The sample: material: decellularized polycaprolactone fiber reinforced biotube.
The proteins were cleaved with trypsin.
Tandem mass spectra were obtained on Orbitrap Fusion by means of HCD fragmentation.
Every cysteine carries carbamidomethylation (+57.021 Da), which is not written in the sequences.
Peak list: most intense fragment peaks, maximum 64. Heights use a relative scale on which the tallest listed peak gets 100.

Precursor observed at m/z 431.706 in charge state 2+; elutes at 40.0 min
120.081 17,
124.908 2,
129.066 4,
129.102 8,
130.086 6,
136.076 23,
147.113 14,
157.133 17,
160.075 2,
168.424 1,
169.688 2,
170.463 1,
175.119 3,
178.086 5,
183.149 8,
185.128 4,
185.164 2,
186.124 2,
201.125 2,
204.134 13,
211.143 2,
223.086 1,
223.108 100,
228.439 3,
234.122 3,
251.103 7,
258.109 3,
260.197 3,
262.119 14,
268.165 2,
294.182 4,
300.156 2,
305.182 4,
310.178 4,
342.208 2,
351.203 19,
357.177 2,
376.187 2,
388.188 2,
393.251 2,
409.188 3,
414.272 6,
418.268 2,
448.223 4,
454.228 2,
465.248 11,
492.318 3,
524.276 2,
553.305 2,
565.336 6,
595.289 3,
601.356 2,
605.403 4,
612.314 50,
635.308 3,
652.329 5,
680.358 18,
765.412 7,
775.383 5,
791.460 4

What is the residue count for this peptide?
7 residues.

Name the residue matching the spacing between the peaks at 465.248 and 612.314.
Subtraction gives 147.066, which matches the residue mass of phenylalanine (F) (147.068).

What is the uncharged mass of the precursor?
Result 861.397 Da; calc: (m/z − 1.00728) × 2.

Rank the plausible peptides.
SYFNFGK (good)

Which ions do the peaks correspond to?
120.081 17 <immonium F>,
124.908 2 <unknown>,
129.066 4 <unknown>,
129.102 8 <y1-H2O>,
130.086 6 <y1-NH3>,
136.076 23 <immonium Y>,
147.113 14 <y1>,
157.133 17 <unknown>,
160.075 2 <unknown>,
168.424 1 <unknown>,
169.688 2 <unknown>,
170.463 1 <unknown>,
175.119 3 <unknown>,
178.086 5 <unknown>,
183.149 8 <unknown>,
185.128 4 <unknown>,
185.164 2 <unknown>,
186.124 2 <y2-H2O>,
201.125 2 <unknown>,
204.134 13 <y2>,
211.143 2 <unknown>,
223.086 1 <unknown>,
223.108 100 <a2>,
228.439 3 <unknown>,
234.122 3 <internal-FN-CO>,
251.103 7 <b2>,
258.109 3 <unknown>,
260.197 3 <unknown>,
262.119 14 <internal-FN>,
268.165 2 <unknown>,
294.182 4 <unknown>,
300.156 2 <unknown>,
305.182 4 <unknown>,
310.178 4 <unknown>,
342.208 2 <unknown>,
351.203 19 <y3>,
357.177 2 <unknown>,
376.187 2 <unknown>,
388.188 2 <unknown>,
393.251 2 <unknown>,
409.188 3 <internal-FNF>,
414.272 6 <unknown>,
418.268 2 <unknown>,
448.223 4 <y4-NH3>,
454.228 2 <unknown>,
465.248 11 <y4>,
492.318 3 <unknown>,
524.276 2 <unknown>,
553.305 2 <unknown>,
565.336 6 <unknown>,
595.289 3 <y5-NH3>,
601.356 2 <unknown>,
605.403 4 <unknown>,
612.314 50 <y5>,
635.308 3 <unknown>,
652.329 5 <unknown>,
680.358 18 <unknown>,
765.412 7 <unknown>,
775.383 5 <y6>,
791.460 4 <unknown>

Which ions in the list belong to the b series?
b2.

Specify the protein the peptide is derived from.
Transmembrane protein 87A (Predicted) (Tmem87a, A6HPI7), residues 88 to 94.

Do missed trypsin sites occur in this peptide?
No site was missed.